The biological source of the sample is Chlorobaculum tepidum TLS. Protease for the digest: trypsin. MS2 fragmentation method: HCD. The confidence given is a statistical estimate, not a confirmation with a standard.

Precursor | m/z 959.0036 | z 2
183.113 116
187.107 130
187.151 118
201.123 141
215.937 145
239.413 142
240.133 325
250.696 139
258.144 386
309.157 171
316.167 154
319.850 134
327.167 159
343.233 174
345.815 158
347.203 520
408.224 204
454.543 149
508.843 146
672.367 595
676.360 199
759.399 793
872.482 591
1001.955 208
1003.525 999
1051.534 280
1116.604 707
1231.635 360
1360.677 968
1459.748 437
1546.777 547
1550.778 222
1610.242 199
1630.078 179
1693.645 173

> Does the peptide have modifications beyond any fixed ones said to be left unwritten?
The answer is no.

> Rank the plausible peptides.
LSGLSVEDIMLSPIDTAR, very high, 99%

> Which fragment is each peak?
m/z 183.113: b2-H2O+
m/z 187.107: internal-SV
m/z 201.123: b2+
m/z 240.133: b3-H2O+
m/z 258.144: b3+
m/z 347.203: y3+
m/z 672.367: y6+
m/z 759.399: y7+
m/z 872.482: y8+
m/z 1003.525: y9+
m/z 1116.604: y10+
m/z 1231.635: y11+
m/z 1360.677: y12+
m/z 1459.748: y13+
m/z 1546.777: y14+